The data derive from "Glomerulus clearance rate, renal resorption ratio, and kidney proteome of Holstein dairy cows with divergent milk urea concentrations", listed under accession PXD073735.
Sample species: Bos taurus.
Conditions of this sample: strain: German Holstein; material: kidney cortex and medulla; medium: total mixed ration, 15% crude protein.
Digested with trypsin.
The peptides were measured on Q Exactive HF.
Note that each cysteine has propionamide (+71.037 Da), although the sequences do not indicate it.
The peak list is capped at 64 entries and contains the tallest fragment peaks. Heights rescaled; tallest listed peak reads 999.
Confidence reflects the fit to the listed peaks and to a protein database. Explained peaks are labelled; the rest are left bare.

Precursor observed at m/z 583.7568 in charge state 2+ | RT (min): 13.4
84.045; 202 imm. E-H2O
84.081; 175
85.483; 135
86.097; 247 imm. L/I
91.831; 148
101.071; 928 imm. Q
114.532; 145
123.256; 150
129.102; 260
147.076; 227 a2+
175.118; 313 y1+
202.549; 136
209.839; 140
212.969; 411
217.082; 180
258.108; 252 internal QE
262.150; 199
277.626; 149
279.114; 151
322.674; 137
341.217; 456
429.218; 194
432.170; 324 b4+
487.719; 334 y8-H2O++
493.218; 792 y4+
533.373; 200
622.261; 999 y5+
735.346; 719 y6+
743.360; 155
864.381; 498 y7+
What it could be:
- SSQELEGSCR [near certain, 99%]
Formula: C44H75N15O20S
Calculated mass: 1165.5034 Da
Explained intensity: 62%
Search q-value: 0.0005
Order not shown by the fragments: S1-Q3, G7-C9